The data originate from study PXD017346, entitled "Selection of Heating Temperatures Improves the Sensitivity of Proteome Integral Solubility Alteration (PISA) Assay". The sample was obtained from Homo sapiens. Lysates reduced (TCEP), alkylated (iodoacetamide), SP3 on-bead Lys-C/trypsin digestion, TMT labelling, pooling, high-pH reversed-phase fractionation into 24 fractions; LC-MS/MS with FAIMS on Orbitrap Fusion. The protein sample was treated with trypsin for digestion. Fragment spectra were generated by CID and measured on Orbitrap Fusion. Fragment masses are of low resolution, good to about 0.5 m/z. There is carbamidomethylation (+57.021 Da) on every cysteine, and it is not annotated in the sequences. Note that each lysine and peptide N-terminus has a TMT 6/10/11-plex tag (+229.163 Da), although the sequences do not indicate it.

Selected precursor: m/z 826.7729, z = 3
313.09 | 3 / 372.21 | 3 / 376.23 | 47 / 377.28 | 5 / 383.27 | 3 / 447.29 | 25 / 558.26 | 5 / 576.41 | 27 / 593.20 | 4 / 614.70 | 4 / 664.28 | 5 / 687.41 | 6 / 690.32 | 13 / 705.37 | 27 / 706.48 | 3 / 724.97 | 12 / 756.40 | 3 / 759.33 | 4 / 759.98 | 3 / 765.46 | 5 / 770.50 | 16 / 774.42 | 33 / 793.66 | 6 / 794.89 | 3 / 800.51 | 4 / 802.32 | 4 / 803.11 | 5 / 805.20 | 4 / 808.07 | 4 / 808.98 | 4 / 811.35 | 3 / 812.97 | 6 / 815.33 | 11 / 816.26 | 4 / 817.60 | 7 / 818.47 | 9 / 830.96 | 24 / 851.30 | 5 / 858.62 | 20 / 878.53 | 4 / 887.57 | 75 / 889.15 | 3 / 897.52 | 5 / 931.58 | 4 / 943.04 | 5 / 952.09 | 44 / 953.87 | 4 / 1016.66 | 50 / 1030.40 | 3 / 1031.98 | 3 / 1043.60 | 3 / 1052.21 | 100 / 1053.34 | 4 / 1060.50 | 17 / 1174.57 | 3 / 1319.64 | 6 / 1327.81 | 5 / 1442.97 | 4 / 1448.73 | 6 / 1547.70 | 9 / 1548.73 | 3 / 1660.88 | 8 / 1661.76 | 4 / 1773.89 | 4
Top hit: LTGEEVN[Deamidated]SCVEVLLEEAK [high]
Precursor error: -0.3 ppm; Taxon: Homo sapiens; Residues whose order the peaks leave open: L1-E5, N7-S8, C9-V10
Assigned peaks: 376.23 y1; 377.28 y1 iso1; 447.29 y2; 558.26 y3-18; 576.41 y3; 687.41 y4-18; 705.37 y4; 706.48 y4 iso1; 724.97 b11(2+); 759.33 b5; 765.46 b12-18(2+); 774.42 b12(2+); 800.51 y5-18; 818.47 y5; 830.96 b13(2+); 858.62 b6; 878.53 b14-18(2+); 887.57 b14(2+); 931.58 y6; 943.04 b15-18(2+); 952.09 b15(2+); 1016.66 b16(2+); 1052.21 b17(2+); 1060.50 b8; 1319.64 b10; 1448.73 b11; 1547.70 b12; 1548.73 b12 iso1; 1660.88 b13; 1661.76 b13 iso1; 1773.89 b14